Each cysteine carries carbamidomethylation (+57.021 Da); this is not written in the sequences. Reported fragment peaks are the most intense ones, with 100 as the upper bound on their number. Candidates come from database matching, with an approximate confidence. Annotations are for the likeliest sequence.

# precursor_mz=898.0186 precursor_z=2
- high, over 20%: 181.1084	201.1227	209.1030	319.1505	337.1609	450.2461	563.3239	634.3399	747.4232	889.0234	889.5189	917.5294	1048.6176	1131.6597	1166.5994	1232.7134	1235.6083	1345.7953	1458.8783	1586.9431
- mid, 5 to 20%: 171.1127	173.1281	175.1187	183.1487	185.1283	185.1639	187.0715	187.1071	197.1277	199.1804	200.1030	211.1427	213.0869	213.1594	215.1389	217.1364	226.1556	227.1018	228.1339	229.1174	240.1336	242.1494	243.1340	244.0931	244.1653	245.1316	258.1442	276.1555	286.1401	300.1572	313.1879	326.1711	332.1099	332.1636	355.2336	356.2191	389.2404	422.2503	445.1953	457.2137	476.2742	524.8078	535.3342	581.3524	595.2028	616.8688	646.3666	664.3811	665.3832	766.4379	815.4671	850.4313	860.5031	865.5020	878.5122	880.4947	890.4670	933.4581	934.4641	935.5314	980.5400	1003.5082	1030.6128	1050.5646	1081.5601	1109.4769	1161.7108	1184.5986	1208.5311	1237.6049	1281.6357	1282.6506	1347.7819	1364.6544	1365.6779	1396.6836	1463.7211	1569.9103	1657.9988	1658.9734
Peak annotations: 276.1555: y2 +EK, 389.2404: y3 +L, 476.2742: y4 +S, 634.3399: y6 +AS, 747.4232: y7 +I, 860.5031: y8 +L, 917.5294: y9 +G, 1030.6128: y10 +L, 1131.6597: y11 +T, 1345.7953: y13 +LT, 1458.8783: y14 +L, 1586.9431: y15 +Q, 1657.9988: y16 +A, 209.1030: b2 +HA, 337.1609: b3 +Q, 450.2461: b4 +L, 563.3239: b5 +L, 664.3811: b6 +T, 878.5122: b8 +TL, 935.5314: b9 +G, 1048.6176: b10 +L, 524.8078: b10++, 1161.7108: b11 +I, 581.3524: b11++, 616.8688: b12++ +A, 258.1442: y2-H2O, 422.2503: y8-NH3++, 1569.9103: y15-NH3, 319.1505: b3-H2O, 646.3666: b6-H2O, 181.1084: a2, 535.3342: a5, 889.0234: precursor-H2O++, 889.5189: precursor-NH3++, 171.1127: internal LG, 173.1281: internal SL-CO, 185.1283: internal IA, 197.1277: internal LT-H2O, 200.1030: internal AQ, 201.1227: internal SL, 215.1389: internal LT, 242.1494: internal QL, 243.1340: internal LE, 313.1879: internal AQL, 355.2336: internal QLL
Suggested sequence: HAQLLTTLGLIASSLEK
Probability: 0.99
Modified residues: none
Error: -1.4 ppm
Matched intensity: 63%
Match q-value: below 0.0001
Source protein: Adenylosuccinate lyase (purB, O66856)
Protein positions: 222-238
Species: Aquifex aeolicus
Order not shown by the fragments: E16-K17

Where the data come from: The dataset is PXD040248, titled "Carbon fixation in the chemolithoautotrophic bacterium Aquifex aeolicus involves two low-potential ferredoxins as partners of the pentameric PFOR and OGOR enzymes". This one is from Aquifex aeolicus. The sample: strain: VF5; material: cells; medium: SME mineral medium with thiosulfate under H2/CO2; time: late exponential phase; extract: total protein extract (5% SDS), S-Trap digestion. The digesting enzyme was trypsin. Tandem mass spectra were obtained on Q Exactive by means of HCD fragmentation.